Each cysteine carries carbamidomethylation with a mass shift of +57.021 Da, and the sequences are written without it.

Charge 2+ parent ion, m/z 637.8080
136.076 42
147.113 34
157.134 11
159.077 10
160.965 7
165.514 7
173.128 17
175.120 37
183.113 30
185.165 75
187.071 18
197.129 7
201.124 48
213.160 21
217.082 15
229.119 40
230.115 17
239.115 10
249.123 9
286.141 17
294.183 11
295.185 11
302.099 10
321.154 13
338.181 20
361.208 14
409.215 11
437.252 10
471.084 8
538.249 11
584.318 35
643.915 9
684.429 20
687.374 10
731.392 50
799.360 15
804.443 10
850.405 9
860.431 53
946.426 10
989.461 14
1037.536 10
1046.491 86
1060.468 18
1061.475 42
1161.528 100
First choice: IDGEEFFVYR
Match probability: 99%
Mass error: +2.8 ppm; Share of listed intensity explained: 56%; Bonds covered: 9 of 9; Measured neutral mass: 1273.601 Da; Order not shown by the fragments: none
Ions assigned: 175.120 [y1]; 338.181 [y2]; 437.252 [y3]; 584.318 [y4]; 731.392 [y5]; 860.431 [y6]; 989.461 [y7]; 1046.491 [y8]; 1161.528 [y9]; 229.119 [b2]; 286.141 [b3]; 321.154 [y2-17]; 201.124 [a2]; 159.077 [GE-28 internal]; 187.071 [GE internal]; 302.099 [DGE internal]; 136.076 [Imm-Y]

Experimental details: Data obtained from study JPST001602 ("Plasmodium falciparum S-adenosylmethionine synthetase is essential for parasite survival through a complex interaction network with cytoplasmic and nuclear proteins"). Conditions of this sample: organism: Plasmodium falciparum; strain: NF54; extract: streptavidin pull-down of biotinylated proteins; method: nanoLC-MS/MS Orbitrap Exploris 480 DDA positive mode. The sample was digested using trypsin. The fragmentation method was HCD.